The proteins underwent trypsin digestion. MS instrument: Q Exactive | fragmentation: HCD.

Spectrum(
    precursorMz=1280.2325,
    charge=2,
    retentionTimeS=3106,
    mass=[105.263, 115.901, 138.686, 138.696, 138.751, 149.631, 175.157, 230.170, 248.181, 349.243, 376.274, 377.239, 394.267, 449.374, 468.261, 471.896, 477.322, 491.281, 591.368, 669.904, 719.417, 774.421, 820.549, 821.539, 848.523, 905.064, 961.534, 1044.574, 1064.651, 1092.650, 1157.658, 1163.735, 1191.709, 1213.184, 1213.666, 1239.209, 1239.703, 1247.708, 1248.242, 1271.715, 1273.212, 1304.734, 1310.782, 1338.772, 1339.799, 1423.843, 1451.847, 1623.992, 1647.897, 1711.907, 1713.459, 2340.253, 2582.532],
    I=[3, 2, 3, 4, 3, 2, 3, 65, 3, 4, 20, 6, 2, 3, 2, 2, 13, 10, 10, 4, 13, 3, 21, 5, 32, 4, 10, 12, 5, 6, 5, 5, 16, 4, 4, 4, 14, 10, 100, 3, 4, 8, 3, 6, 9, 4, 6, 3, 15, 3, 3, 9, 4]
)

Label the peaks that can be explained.
230.170	cleaved tag
349.243	a1
376.274	y1
377.239	b1
477.322	y2
491.281	b2
591.368	y3
669.904	b7++
719.417	y4
820.549	a3
848.523	b3
961.534	y6
1044.574	y7-CH4SO
1064.651	a5
1092.650	b5
1157.658	y8-CH4SO
1191.709	b6
1271.715	precursor-NH3++
1304.734	y9-CH4SO
1310.782	a7
1338.772	b7
1451.847	b8
1711.907	y12

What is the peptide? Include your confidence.
[TMT6plex]-FNK[TMT6plex]PFVFLM[Oxidation]IEQNTK[TMT6plex] (almost certain)

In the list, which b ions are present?
b1, b2, b3, b5, b6, b7 and b8.

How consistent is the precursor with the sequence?
The expected m/z is 1280.2342, making the error -1.4 ppm.

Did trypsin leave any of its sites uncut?
No.

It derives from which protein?
Alpha-1-antitrypsin (SERPINA1, P01009), residues 390 to 404.